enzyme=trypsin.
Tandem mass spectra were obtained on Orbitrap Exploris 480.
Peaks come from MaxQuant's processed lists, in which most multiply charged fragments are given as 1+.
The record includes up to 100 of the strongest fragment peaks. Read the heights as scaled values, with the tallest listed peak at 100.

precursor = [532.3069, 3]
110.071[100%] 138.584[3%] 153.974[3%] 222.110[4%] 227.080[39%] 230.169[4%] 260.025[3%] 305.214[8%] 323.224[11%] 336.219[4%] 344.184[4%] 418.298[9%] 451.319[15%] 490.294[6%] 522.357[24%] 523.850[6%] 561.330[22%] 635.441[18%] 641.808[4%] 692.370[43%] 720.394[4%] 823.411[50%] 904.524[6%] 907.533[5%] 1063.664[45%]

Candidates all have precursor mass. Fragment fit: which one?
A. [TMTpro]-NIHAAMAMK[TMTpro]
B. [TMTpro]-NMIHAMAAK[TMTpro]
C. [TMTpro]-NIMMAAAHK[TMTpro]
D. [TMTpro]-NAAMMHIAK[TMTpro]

(D)

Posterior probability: 99%
What each peak is: immonium H = 110.071, whole tag = 305.214, y1 = 451.319, b2 = 490.294, y2 = 522.357, b3 = 561.330, y3 = 635.441, b4 = 692.370, b5 = 823.411